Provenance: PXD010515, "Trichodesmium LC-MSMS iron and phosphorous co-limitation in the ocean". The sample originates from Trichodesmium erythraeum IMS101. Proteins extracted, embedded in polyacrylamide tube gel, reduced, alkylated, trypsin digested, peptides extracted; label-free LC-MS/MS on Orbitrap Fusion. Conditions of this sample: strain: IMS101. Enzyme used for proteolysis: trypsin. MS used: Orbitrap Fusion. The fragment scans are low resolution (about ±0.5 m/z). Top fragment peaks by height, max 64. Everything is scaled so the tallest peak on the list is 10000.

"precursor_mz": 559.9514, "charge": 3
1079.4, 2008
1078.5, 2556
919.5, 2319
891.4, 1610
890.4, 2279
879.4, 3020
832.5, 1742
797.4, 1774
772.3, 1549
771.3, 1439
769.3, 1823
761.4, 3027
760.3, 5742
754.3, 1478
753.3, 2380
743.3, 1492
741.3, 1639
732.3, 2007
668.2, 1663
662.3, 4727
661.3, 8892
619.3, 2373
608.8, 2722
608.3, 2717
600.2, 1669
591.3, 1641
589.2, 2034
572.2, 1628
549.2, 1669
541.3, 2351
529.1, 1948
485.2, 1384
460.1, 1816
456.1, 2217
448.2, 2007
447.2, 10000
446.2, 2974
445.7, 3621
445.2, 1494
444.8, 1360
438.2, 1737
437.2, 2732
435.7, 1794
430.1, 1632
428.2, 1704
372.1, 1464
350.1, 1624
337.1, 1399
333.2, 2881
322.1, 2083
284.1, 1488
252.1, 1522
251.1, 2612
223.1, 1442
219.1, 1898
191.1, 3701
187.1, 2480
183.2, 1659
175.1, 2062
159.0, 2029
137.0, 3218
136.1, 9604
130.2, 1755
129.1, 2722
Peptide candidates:
  YWLHNGFVTINGEK | 0.99
Mods: none | Molecular formula: C79H112N20O21 | Intensity explained: 45% | Cleavages seen: 8 of 13 | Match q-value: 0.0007 | Protein match: Cysteine--tRNA ligase (cysS, Q10XJ9) | Location: 259-272
Ion assignments:
* 129.1 = y_1-H2O+
* 136.1 = imm. Y
* 159.0 = imm. W
* 322.1 = a_2+
* 333.2 = y_3+
* 350.1 = b_2+
* 430.1 = y_4-NH3+
* 445.2 = b_3-H2O+
* 447.2 = y_4+
* 448.2 = y_4+ iso1
* 600.2 = b_4+
* 608.8 = y_11++
* 661.3 = y_6+
* 662.3 = y_6+ iso1
* 753.3 = b_6-H2O+
* 760.3 = y_7+
* 761.4 = y_7+ iso1
* 771.3 = b_6+
* 1078.5 = y_10+
* 1079.4 = y_10+ iso1